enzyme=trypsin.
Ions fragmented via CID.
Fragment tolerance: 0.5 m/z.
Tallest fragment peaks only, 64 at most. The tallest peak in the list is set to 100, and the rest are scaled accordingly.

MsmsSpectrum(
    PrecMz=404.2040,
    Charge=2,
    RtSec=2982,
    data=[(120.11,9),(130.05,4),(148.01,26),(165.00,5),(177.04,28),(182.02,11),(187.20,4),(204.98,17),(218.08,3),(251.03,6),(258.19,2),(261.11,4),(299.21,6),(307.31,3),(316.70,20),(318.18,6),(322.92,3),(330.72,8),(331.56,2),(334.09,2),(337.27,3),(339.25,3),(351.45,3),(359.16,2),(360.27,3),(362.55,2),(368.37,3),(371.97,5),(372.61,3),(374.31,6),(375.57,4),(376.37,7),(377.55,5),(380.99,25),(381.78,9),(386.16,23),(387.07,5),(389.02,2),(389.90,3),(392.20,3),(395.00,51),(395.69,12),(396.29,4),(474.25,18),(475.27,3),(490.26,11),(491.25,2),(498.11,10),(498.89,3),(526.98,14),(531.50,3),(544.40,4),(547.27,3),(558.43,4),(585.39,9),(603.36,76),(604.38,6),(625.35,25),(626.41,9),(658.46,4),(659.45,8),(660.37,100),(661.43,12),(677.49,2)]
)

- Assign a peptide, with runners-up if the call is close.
  GFERGLE
Certainty: confident, 99%

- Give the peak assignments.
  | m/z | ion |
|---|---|
| 120.11 | imm. F |
| 130.05 | y1-H2O |
| 148.01 | y1 |
| 177.04 | a2 |
| 204.98 | b2 |
| 261.11 | y2 |
| 318.18 | y3 |
| 334.09 | b3 |
| 395.00 | p-H2O^2 |
| 474.25 | y4 |
| 475.27 | y4+i |
| 490.26 | b4 |
| 491.25 | b4+i |
| 547.27 | b5 |
| 585.39 | y5-H2O |
| 603.36 | y5 |
| 604.38 | y5+i |
| 660.37 | b6 |
| 661.43 | b6+i |

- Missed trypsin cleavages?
  Yes, 1: after R4.